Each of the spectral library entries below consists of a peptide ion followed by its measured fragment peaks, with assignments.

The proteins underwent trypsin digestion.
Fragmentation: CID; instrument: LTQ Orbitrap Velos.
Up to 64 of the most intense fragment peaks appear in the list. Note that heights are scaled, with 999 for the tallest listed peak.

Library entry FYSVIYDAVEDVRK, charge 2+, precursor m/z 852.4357
[274.187]=67
[283.144]=126 [a2]
[303.214]=63 [y2]
[380.160]=260 [b3-H2O]
[398.169]=74 [b3]
[402.281]=326 [y3]
[429.181]=125
[429.248]=103
[451.233]=87
[471.294]=132
[479.228]=291 [b4-H2O]
[517.308]=180 [y4]
[560.220]=185
[592.312]=215 [b5-H2O]
[593.323]=97
[604.322]=63 [y10(2+)]
[610.331]=96 [b5]
[631.255]=202
[636.336]=62
[646.349]=302 [y5]
[653.857]=108 [y11(2+)]
[688.862]=69 [y12-NH3(2+)]
[697.369]=507 [y12(2+)]
[723.852]=144
[736.374]=107
[736.871]=117
[745.420]=195 [y6]
[755.418]=65
[761.915]=632
[778.380]=82
[778.904]=68 [y13(2+)]
[779.395]=191 [b13(2+)]
[780.410]=84
[786.432]=80
[805.425]=66
[816.457]=723 [y7]
[834.404]=87
[834.926]=65
[835.474]=64
[836.418]=109
[868.500]=103
[888.409]=153 [b7]
[894.432]=100
[931.484]=354 [y8]
[1027.496]=82
[1030.546]=67
[1031.043]=178
[1031.505]=206
[1041.531]=78
[1066.058]=65
[1066.560]=134
[1069.580]=723
[1076.544]=85 [y9-H2O]
[1094.547]=999 [y9]
[1096.082]=92
[1102.517]=107
[1140.617]=170
[1203.585]=153
[1207.632]=471 [y10]
[1210.666]=66
[1238.639]=159
[1302.593]=106 [b11]
[1393.742]=100 [y12]
[1557.756]=79 [b13]
ID confidence: 99%

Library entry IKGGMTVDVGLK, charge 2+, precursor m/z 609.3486
[185.165]=88
[213.160]=109
[242.186]=112 [b2]
[274.187]=110
[284.196]=121
[288.203]=475
[317.218]=37 [y3]
[330.180]=41
[355.070]=129
[356.198]=52
[367.695]=71
[369.260]=38
[403.229]=80
[416.286]=545 [y4]
[465.286]=375
[468.262]=36
[484.756]=94
[486.271]=84
[487.267]=61 [b5]
[500.805]=874
[509.295]=107
[515.950]=63
[516.285]=46
[531.319]=44
[546.605]=248
[546.940]=226
[547.274]=117
[552.807]=338 [y11(2+)]
[552.952]=47
[557.294]=48
[557.355]=68
[564.972]=92
[565.309]=75
[565.642]=55
[578.304]=35
[591.830]=108
[596.313]=60
[596.645]=47
[597.876]=54
[598.350]=50
[627.357]=39
[659.840]=195
[703.472]=39
[706.361]=94
[709.375]=126
[730.367]=44
[731.445]=95
[733.392]=36
[734.383]=335
[796.397]=118
[796.912]=100
[802.411]=374 [b8]
[816.436]=83
[819.399]=44
[844.460]=48 [y8-H2O]
[919.492]=76 [y9]
[924.516]=134
[925.516]=588
[929.566]=541
[945.477]=105
[976.512]=999 [y10]
[1000.604]=237
[1038.605]=55
[1071.583]=75 [b11]
ID confidence: 99%

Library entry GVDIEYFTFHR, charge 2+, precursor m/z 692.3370
[272.124]=218 [b3]
[312.177]=165 [y2]
[329.145]=50
[357.213]=168 [a4]
[371.239]=130
[383.154]=54
[385.208]=112 [b4]
[448.255]=64
[458.272]=411
[459.242]=304 [y3]
[468.355]=82
[476.214]=93
[486.254]=99 [a5]
[500.236]=47 [y7(2+)]
[514.250]=195 [b5]
[527.279]=47
[546.219]=64
[556.780]=488 [y8(2+)]
[560.293]=541 [y4]
[587.313]=306
[605.290]=82
[614.293]=747 [y9(2+)]
[615.426]=56
[622.665]=83
[622.997]=86
[623.330]=66
[649.313]=49
[661.321]=47
[663.274]=74
[669.344]=71
[672.343]=56
[672.836]=63
[673.341]=64
[674.329]=83
[674.819]=131
[677.311]=167 [b6]
[678.013]=52
[680.297]=82
[681.350]=63
[700.400]=226
[707.362]=663 [y5]
[776.359]=94
[793.389]=131
[814.395]=75
[824.378]=118 [b7]
[847.465]=110
[870.425]=999 [y6]
[904.491]=177
[905.372]=49
[905.512]=77
[907.407]=68
[909.462]=49
[922.429]=169
[925.425]=64 [b8]
[981.460]=61 [y7-H2O]
[999.467]=788 [y7]
[1009.451]=53
[1051.556]=95
[1054.479]=61 [b9-H2O]
[1072.495]=50 [b9]
[1101.530]=46
[1166.583]=78
[1209.557]=183 [b10]
[1227.580]=93 [y9]
ID confidence: 99%

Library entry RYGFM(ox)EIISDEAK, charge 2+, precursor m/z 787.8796
[329.182]=31 [y3-H2O]
[347.192]=32 [y3]
[403.146]=10 [int. SDEA]
[475.285]=14
[532.283]=11
[549.251]=57 [y5]
[604.333]=24
[662.334]=33 [y6]
[663.346]=13
[693.363]=12
[694.402]=18
[698.315]=11
[698.650]=12
[707.379]=51
[707.704]=20
[710.687]=13
[711.024]=16
[719.369]=14
[719.876]=22
[745.352]=14
[746.876]=27
[747.369]=47
[755.880]=999 [precursor-CH4SO(2+)]
[756.098]=11
[767.380]=14
[768.328]=10
[769.374]=11
[770.360]=11
[771.378]=14
[773.391]=13
[775.420]=31 [y7]
[776.831]=38
[776.950]=14
[777.368]=16
[800.332]=15 [b6]
[850.998]=15
[851.513]=12
[889.958]=12
[900.531]=11
[901.040]=14
[913.420]=33 [b7]
[948.963]=11
[962.504]=11 [b8-CH4SO]
[971.553]=14
[972.971]=15
[974.466]=40
[996.010]=18
[996.517]=56
[1026.507]=70 [b8]
[1065.531]=22
[1103.498]=13
[1106.618]=14
[1113.530]=13 [b9]
[1164.573]=18 [b10-CH4SO]
[1215.663]=10
[1228.562]=76 [b10]
[1293.615]=14 [b11-CH4SO]
[1357.609]=81 [b11]
[1364.651]=11 [b12-CH4SO]
[1428.651]=44 [b12]
[1431.665]=20
ID confidence: 99%